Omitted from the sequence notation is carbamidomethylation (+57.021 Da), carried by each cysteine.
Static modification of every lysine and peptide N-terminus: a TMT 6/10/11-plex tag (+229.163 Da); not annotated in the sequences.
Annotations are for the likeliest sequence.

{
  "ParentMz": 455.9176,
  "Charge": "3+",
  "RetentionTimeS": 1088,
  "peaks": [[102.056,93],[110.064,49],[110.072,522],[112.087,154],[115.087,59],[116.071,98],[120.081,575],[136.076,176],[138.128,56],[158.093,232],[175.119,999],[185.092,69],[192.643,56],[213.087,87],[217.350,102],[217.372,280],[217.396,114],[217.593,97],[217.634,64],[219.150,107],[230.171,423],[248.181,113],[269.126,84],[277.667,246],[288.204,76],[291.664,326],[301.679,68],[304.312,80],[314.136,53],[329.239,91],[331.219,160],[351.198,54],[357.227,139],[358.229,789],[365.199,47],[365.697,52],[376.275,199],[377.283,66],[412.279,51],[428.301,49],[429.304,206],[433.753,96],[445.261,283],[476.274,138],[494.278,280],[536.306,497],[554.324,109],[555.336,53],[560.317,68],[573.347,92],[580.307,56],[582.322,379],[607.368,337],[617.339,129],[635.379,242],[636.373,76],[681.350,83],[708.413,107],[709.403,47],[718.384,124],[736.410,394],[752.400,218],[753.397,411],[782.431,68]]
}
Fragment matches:
112.087 → imm(R-NH3)
158.093 → y1-NH3+
175.119 → y1+
230.171 → whole tag
288.204 → y2+
329.239 → b1+
412.279 → b2-CH4SO+
476.274 → b2+
560.317 → y5+
617.339 → y6+
718.384 → y7+
Plausible peptides: {"VM[+15.9949]ATTGGTNLR": "near certain"}
PTMs: oxidation on M2 | Formula: C53[13C]4H101N16[15N]O19S | Calculated monoisotopic mass: 1364.7285 Da | Precursor error: +1.8 ppm | Cleavages seen: 7 of 10 | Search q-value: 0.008 | From protein: Probable ATP-dependent RNA helicase DDX6 (Ddx6, D3ZD73) | Organism: Rattus norvegicus | Precursor neutral mass: 1364.731 Da | Residues the ladder does not order: A3-T4, G7-N9

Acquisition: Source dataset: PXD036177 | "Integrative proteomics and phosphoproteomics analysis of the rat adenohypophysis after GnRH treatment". Sample organism: Rattus norvegicus. Sample details: material: adenohypophysis; multiplexed conditions: negative control and GnRH (gonadorelin) treated. Protease for the digest: trypsin. Mass spectrometer: Q Exactive HF. Fragmentation method: HCD.